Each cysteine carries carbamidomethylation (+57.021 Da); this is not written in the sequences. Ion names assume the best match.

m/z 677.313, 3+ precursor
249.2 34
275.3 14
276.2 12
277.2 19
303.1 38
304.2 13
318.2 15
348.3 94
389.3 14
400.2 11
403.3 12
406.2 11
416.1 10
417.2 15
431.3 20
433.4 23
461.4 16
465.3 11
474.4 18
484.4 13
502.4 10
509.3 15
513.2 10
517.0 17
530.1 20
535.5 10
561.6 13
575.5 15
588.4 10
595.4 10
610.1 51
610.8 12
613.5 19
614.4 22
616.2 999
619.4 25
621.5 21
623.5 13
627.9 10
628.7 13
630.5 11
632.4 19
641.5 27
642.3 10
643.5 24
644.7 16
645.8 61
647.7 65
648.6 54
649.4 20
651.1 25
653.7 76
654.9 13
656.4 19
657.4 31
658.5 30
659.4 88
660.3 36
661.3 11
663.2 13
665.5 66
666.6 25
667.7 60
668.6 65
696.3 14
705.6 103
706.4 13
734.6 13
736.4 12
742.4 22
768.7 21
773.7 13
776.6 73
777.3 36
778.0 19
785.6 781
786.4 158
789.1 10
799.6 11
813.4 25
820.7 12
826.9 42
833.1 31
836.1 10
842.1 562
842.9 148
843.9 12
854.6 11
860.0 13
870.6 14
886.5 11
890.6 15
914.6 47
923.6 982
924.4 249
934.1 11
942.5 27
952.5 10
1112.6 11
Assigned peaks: y6 742.4, y7 +A 813.4, y11++ 619.4, y13++ +DG 705.6, y14++ +C 785.6, y15++ +I 842.1, y16++ +Y 923.6, y16+++ 616.2, b3 +ALY 348.3, b5 +IC 621.5
Ranked matches:
1) ALYICDGSHAEAEEVTHK (very high, 99%)
Modifications: only the fixed ones | Observed mass: 2028.917 Da

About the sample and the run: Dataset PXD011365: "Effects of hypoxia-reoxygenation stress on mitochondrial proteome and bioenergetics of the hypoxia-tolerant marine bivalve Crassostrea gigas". Source species: Magallana gigas. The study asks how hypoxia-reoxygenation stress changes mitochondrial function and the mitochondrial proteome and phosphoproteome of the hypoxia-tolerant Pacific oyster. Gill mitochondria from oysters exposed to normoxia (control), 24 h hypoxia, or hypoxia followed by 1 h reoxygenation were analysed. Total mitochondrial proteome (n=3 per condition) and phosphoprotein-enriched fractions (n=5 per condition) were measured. Gill mitochondria isolated; total proteins separated by 1D PAGE and in-gel trypsin digested (LTQ Orbitrap Classic), or phosphoproteins enriched with Pro-Q Diamond, short 1D PAGE cleanup, in-gel digestion, StageTips; C18 nanoLC, data-dependent CID MS/MS on LTQ Orbitrap Velos. Sample conditions: material: gill mitochondria; extract: phosphoprotein-enriched mitochondrial proteins. The protease here was trypsin. How were the ions fragmented? By CID. Fragment m/z values are accurate only to about 0.5.